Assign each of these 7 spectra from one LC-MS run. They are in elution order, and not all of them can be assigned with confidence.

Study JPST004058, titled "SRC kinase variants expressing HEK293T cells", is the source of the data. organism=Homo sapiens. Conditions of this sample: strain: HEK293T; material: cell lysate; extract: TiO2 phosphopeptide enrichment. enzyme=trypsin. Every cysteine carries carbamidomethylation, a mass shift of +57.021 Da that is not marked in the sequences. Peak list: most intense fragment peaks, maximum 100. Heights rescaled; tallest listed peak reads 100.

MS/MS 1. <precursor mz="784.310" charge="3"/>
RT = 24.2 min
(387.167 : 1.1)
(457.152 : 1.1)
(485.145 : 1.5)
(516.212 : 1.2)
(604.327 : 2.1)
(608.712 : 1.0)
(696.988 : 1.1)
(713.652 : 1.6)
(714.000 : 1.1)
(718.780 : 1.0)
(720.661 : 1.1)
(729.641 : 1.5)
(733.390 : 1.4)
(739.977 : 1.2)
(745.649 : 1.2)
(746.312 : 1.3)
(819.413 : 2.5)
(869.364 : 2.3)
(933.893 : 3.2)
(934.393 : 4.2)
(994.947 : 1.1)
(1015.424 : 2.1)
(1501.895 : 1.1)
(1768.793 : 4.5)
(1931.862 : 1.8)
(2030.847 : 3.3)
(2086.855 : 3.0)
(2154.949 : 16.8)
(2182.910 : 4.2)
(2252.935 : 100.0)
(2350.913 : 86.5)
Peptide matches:
#1 S[Phospho]PGYES[Phospho]ESSRYESQNTELK, unlikely
#2 S[Phospho]PGYESESS[Phospho]RYESQNTELK, unlikely
#3 S[Phospho]PGYESES[Phospho]SRYESQNTELK, unlikely
#4 S[Phospho]PGYESESSRY[Phospho]ESQNTELK, unlikely
Fragment assignments for the leading candidate: 2350.91 = parent; 1768.79 = y15-H3PO4; 934.39 = y15++ 13C; 933.89 = y15++; 2086.86 = y17; 819.41 = y7; 869.36 = y14++; 604.33 = y5; 1015.42 = y16++; 1931.86 = y16-H3PO4; 485.15 = b4; 516.21 = b5-H3PO4; 387.17 = b4-H3PO4; 994.95 = y17-H3PO4++

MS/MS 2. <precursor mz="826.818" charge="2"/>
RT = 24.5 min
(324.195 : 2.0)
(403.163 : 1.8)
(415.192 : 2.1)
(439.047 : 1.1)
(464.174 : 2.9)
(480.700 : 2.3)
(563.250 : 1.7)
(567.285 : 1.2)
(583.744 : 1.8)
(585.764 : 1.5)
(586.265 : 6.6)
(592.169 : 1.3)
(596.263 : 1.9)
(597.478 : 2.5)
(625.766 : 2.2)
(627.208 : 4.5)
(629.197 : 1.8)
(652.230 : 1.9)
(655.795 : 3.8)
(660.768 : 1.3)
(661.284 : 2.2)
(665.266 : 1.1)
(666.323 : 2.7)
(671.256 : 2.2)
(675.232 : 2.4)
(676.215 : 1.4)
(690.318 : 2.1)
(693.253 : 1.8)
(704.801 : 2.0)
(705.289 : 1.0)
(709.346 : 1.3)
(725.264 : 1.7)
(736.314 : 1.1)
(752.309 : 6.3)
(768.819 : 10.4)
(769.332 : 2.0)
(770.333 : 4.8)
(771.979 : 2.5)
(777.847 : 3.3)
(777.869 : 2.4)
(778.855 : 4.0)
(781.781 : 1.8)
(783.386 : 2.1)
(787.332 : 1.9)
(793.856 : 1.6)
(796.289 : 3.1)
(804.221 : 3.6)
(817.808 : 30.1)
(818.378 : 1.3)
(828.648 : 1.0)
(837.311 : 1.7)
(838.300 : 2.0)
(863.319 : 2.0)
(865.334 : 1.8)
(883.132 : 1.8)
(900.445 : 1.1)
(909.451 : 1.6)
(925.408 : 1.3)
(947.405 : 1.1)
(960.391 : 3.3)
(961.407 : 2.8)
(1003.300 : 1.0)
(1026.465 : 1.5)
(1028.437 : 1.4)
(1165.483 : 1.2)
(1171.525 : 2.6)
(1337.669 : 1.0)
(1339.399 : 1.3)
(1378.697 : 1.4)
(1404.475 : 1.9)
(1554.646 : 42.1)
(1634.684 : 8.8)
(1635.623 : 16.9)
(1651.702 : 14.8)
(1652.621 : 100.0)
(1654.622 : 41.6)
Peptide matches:
#1 EDAS[Phospho]PLPHVCCCK, probable
Fragment assignments: 627.21 = y4; 655.80 = y11-H3PO4++; 960.39 = y7; 480.70 = y7++; 693.25 = b6; 585.76 = y9++

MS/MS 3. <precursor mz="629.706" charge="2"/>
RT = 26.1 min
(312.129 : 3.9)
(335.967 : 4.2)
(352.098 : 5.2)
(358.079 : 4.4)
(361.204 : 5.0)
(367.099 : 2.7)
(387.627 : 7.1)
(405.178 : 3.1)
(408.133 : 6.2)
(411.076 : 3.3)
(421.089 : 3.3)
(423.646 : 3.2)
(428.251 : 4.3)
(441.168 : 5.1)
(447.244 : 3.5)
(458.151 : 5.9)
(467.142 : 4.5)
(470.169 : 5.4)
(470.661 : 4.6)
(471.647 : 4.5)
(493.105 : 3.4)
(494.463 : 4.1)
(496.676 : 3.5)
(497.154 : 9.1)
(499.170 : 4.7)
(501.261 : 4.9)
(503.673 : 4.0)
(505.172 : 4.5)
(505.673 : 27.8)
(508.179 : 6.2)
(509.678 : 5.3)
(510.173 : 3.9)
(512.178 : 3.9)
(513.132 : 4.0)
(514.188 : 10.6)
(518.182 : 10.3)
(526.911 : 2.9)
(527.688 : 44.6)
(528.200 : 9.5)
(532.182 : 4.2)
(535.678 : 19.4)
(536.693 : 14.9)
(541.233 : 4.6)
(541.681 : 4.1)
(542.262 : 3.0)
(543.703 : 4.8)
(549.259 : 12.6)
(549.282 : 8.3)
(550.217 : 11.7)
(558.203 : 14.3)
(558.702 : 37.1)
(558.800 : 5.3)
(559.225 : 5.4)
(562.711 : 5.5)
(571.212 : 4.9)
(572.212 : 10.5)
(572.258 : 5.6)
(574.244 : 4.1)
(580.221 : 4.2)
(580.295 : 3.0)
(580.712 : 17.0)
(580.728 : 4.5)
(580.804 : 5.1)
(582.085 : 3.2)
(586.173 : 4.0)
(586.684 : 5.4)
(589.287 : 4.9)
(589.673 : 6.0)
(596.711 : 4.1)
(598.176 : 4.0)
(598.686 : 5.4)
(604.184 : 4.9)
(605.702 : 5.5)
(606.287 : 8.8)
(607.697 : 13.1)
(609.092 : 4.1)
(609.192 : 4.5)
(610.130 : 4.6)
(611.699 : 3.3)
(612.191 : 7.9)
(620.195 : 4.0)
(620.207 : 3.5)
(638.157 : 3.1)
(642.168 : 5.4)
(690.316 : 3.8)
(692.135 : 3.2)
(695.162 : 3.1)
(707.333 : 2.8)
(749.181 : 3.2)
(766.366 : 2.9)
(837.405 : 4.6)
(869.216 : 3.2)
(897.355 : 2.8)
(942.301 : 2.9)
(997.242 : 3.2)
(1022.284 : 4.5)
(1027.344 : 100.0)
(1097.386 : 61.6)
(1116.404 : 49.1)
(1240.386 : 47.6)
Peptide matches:
#1 S[Phospho]PGYESESS[Phospho]R, unlikely
#2 S[Phospho]PGYESES[Phospho]SR, unlikely
#3 S[Phospho]PGYES[Phospho]ESSR, unlikely
Fragment assignments for the leading candidate: 580.71 = parent-H3PO4++; 558.20 = y4

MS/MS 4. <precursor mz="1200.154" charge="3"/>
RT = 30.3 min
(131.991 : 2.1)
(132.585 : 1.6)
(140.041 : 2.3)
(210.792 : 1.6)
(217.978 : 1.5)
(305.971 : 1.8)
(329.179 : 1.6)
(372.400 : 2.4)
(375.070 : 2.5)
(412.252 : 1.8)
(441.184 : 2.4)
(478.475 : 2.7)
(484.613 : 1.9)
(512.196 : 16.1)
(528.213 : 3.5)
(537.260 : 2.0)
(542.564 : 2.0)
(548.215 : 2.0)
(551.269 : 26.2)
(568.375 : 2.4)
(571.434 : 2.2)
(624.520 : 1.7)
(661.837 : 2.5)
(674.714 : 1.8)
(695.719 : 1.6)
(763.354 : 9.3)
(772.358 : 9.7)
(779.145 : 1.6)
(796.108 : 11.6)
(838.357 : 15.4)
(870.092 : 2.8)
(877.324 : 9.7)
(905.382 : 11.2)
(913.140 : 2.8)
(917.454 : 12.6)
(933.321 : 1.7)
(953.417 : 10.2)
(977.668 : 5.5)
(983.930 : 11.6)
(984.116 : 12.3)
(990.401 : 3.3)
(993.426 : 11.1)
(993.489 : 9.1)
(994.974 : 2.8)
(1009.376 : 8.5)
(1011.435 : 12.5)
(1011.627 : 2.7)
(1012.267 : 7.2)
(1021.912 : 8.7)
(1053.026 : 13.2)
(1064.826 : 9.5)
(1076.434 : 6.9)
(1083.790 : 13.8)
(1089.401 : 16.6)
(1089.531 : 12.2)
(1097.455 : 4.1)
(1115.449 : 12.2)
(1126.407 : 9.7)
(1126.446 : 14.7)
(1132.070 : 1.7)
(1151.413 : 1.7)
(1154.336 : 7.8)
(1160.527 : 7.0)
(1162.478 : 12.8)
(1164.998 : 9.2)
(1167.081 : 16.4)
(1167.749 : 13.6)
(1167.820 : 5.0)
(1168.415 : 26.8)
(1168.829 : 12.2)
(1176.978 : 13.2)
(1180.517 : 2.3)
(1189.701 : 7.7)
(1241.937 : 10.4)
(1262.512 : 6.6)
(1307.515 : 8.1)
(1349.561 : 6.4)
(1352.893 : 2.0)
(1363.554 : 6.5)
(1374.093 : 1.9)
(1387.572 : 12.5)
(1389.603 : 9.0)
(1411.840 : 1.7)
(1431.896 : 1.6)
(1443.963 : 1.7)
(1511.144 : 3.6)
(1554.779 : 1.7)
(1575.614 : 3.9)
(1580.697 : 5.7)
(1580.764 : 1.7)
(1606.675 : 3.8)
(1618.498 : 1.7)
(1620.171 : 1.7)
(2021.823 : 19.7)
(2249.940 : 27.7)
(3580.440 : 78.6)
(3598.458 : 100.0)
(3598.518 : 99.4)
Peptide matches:
#1 SNDSTEQNLSDGTPMPDSY[Phospho]PTTPSSTDAATSESK, possible
#2 YSSQTSQDSGNYSNEDESESKT[Phospho]SEELQQDFV, unlikely
Fragment assignments for the leading candidate: 3598.46 = parent; 2249.94 = y21; 551.27 = y5; 2021.82 = y19; 1011.44 = y19++; 905.38 = y17++; 1076.43 = b10; 1349.56 = b13; 1180.52 = y12

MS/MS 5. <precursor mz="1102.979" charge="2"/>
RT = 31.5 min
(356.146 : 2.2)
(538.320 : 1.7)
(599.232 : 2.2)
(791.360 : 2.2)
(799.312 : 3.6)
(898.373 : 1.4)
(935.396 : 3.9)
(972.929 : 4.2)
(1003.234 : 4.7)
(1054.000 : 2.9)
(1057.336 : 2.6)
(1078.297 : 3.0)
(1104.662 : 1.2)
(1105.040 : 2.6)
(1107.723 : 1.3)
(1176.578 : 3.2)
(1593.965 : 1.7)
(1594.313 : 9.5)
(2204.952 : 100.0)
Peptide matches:
#1 APEEGDAEVMQLGSSS[Phospho]PPPAR, likely
#2 APEEGDAEVMQLGSS[Phospho]SPPPAR, unlikely
Fragment assignments for the leading candidate: 2204.95 = parent; 935.40 = y9; 799.31 = b8; 1054.00 = parent-H3PO4++; 599.23 = b6; 791.36 = y7; 898.37 = b9

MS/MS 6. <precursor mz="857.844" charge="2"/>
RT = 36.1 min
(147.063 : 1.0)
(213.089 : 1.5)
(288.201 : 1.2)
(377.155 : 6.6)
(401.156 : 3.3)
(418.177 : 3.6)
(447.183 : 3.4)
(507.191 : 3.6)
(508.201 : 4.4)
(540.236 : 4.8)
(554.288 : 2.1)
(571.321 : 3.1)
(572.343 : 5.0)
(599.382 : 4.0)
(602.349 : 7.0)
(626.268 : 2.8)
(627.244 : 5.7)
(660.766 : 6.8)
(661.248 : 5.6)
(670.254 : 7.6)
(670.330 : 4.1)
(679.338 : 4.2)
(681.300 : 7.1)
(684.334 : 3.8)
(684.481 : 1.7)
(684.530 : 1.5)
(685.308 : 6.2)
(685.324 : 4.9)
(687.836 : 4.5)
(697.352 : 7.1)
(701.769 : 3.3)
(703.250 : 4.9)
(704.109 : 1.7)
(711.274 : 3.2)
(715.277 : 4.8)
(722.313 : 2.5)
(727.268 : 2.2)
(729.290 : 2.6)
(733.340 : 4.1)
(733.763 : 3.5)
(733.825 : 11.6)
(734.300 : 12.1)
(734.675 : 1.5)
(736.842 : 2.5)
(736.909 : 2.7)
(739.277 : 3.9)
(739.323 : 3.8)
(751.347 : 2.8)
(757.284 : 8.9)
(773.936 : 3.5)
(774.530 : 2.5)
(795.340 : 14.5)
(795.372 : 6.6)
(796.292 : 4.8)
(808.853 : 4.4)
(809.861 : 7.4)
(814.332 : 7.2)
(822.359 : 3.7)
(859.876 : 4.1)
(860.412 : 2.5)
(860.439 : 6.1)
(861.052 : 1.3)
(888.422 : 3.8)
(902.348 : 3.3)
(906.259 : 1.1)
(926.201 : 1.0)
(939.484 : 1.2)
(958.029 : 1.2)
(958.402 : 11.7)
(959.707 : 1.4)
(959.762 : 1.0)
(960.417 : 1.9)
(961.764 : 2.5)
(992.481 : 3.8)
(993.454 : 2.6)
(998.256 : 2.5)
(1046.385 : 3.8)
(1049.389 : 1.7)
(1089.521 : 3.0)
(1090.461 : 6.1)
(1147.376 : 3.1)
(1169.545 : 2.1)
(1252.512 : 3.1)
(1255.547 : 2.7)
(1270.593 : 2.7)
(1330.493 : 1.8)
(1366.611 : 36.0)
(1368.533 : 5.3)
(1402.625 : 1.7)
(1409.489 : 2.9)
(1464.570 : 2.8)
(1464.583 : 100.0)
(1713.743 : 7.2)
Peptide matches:
#1 SYPDYMYGS[Phospho]PGELR, confident
Fragment assignments: 1464.58 = y12; 1366.61 = y12-H3PO4; 795.34 = y7; 958.40 = y8; 757.28 = b6; 670.25 = PDYMY internal; 814.33 = y13++; 697.35 = y7-H3PO4; 860.44 = y8-H3PO4; 808.85 = parent-H3PO4++; 739.28 = b6-H2O; 1046.39 = b9-H3PO4; 507.19 = PDYM internal; 902.35 = b7-H2O; 1252.51 = y10; 571.32 = y5; 1409.49 = b12-H2O; 729.29 = a6; 554.29 = y5-NH3; 288.20 = y2

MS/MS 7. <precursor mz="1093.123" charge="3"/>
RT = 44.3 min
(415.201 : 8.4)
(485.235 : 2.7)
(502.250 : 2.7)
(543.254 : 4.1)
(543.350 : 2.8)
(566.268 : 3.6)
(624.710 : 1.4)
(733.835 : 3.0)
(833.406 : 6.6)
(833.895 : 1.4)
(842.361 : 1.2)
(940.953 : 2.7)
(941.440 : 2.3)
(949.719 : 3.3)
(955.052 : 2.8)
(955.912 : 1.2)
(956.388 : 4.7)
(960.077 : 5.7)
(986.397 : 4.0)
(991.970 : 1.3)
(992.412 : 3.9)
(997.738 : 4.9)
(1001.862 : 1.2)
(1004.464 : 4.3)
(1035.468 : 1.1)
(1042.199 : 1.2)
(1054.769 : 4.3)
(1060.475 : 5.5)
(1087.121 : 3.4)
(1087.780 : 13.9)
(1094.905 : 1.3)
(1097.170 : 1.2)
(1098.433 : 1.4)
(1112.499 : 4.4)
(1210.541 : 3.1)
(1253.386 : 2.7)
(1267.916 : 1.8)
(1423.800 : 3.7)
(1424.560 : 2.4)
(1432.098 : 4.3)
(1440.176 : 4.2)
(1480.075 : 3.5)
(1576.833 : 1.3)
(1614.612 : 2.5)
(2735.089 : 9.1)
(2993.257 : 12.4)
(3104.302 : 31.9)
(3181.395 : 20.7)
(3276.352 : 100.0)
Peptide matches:
#1 [Acetyl]-MLQQDS[Phospho]NDDTEDVSLFDAEEETTNRPR, possible
Fragment assignments: 3104.30 = y26; 2735.09 = y23; 415.20 = b3; 1060.48 = parent-H3PO4+++; 997.74 = y25+++; 956.39 = b8-H3PO4; 1112.50 = y19++; 1432.10 = y24++; 1004.46 = y17++; 543.25 = b4; 566.27 = y9++; 1087.12 = parent-H2O+++; 955.05 = y24+++; 485.24 = LQQD internal; 1253.39 = b10-NH3